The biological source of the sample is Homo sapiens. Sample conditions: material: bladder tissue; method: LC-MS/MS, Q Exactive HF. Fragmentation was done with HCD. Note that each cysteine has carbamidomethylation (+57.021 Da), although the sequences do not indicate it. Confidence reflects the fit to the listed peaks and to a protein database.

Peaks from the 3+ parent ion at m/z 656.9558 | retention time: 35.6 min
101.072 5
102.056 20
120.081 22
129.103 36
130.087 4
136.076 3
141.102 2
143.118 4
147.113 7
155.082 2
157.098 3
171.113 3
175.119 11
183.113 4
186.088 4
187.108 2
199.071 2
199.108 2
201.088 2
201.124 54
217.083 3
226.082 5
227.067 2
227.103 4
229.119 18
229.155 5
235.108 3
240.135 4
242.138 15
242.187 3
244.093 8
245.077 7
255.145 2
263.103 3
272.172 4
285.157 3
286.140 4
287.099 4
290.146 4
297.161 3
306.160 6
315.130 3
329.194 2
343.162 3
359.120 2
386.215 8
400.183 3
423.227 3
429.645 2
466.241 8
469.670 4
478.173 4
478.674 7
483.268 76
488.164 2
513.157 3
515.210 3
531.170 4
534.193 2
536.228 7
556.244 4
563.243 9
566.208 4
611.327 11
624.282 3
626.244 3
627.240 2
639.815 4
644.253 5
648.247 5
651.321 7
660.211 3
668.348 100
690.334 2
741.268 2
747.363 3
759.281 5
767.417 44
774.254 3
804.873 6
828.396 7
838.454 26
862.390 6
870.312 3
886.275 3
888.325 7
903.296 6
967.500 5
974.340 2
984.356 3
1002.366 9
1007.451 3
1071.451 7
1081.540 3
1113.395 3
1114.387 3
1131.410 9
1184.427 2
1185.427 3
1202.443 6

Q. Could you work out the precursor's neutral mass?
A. 1967.846 Da, i.e. (m/z − 1.00728) × 3.

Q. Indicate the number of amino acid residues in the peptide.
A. It has 20 residues.

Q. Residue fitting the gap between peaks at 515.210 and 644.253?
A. The spacing of 129.043 matches glutamate (E), whose residue mass is 129.043.

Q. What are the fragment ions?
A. 175.119 (y1 +R), 272.172 (y2 +P), 329.194 (y3 +G), 386.215 (y4 +G), 483.268 (y5 +P), 242.138 (y5^2+), 611.327 (y6 +Q), 668.348 (y7 +G), 767.417 (y8 +V), 838.454 (y9 +A), 967.500 (y10 +E), 1081.540 (y11 +N), 229.119 (b2 +DL), 286.140 (b3 +G), 343.162 (b4 +G), 400.183 (b5 +G), 515.210 (b6 +D), 644.253 (b7 +E), 759.281 (b8 +D), 888.325 (b9 +E), 1002.366 (b10 +N), 1131.410 (b11 +E), 1202.443 (b12 +A), 255.145 (y2-17), 466.241 (y5-17), 651.321 (y7-17), 626.244 (b7-18), 741.268 (b8-18), 870.312 (b9-18), 984.356 (b10-18), 1113.395 (b11-18), 1114.387 (b11-17), 1184.427 (b12-18), 1185.427 (b12-17), 201.124 (a2), 129.103 (int(VG-28)), 143.118 (int(LG-28)), 155.082 (int(PG)), 157.098 (int(VG)), 171.113 (int(LG)), 186.088 (int(GQ)), 201.088 (int(EA)), 217.083 (int(DE-28)), 226.082 (int(EN-18)), 227.067 (int(DE-18)), 244.093 (int(EN)), 245.077 (int(DE)), 285.157 (int(VGQ)), 287.099 (int(GGGD)), 315.130 (int(NEA)), 359.120 (int(DEN)), 488.164 (int(EDEN)), 101.072 (imm Q), 102.056 (imm E)

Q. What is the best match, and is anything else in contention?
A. DLGGGDEDENEAVGQPGGPR, 99%

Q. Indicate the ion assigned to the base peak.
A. The peak at m/z 668.348 is y7: the last 7 residues (GQPGGPR), charge 1+.

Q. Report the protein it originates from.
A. Superkiller complex protein 2 (SKIC2, Q15477), residues 219 to 238.